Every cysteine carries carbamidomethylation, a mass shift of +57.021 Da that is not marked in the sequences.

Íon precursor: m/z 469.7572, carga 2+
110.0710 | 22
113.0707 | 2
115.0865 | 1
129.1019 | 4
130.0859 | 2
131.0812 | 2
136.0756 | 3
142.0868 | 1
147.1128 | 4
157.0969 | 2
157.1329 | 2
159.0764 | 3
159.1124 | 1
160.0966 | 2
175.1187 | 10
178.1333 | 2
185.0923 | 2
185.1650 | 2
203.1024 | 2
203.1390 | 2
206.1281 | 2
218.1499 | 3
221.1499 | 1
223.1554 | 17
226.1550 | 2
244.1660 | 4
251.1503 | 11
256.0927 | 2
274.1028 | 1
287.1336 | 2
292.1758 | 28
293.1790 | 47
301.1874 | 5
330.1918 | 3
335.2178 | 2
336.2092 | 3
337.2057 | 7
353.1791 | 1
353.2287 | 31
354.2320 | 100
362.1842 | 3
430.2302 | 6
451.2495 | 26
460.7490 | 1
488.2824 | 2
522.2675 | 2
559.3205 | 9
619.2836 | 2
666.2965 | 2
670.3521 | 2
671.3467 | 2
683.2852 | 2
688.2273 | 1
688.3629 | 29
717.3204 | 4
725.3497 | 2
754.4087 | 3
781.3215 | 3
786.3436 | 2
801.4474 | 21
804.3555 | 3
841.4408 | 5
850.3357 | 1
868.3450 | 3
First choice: HLEAALER, probability 99%
Modified residues: none; Precursor mass error: +1.8 ppm; Bond coverage: 6 of 7; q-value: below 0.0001; From protein: HTH-type transcriptional regulator Rv2324 (Rv2324, P71888); Residues: 116-123; Order not fixed by the main ion series: L6-E7
Ion assignments: H immonium (110.0710), y1 (175.1187), a2 (223.1554), b2 (251.1503), y2-NH3 (287.1336), b3-H2O (362.1842), parent-H2O++ (460.7490), y4 (488.2824), b5 (522.2675), y5 (559.3205), y6-H2O (670.3521), y6 (688.3629), y7 (801.4474)

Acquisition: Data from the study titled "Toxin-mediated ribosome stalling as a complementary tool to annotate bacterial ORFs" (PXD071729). Sample source (organism): Mycobacterium tuberculosis H37Rv. The enzyme used for digestion was trypsin. Spectrometer: Orbitrap Eclipse.